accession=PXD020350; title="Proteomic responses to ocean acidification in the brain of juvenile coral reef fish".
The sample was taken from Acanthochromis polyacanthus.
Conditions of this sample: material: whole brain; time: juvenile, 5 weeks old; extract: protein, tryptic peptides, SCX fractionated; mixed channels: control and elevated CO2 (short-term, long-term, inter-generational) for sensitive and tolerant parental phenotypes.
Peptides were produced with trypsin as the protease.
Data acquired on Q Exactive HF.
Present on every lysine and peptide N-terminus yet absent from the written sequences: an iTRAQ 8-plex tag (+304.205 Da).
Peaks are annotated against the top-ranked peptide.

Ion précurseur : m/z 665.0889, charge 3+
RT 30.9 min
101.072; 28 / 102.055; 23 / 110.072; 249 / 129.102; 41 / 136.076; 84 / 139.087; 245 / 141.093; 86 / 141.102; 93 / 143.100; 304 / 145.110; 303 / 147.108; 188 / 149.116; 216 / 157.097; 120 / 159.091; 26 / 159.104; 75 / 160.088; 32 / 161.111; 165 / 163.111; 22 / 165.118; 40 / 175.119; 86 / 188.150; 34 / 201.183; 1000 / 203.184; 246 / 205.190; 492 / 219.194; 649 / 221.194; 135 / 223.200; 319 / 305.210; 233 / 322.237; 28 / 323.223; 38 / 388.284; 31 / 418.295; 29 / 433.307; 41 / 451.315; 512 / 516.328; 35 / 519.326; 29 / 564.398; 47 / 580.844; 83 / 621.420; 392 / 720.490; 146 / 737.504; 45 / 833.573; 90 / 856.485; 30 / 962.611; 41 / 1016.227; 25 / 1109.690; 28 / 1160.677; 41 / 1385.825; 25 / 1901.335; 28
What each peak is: y1 451.315, y2 564.398, y3 621.420, y4 720.490, y5 833.573, y6 962.611, y7 1109.690, b1 737.504, b3++ 516.328, b4 1160.677, b4++ 580.844, y1-H2O 433.307, immonium E 102.055, whole tag 305.210
Peptide candidates:
#1 KFFELVGLK	99%
Modifications: only the fixed ones; Calculated mass: 1992.2540 Da; Explained intensity: 24%; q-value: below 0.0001; Protein match: Parvalbumin (A0A3Q1EBK5); Location: 29-37; Residues whose order the peaks leave open: none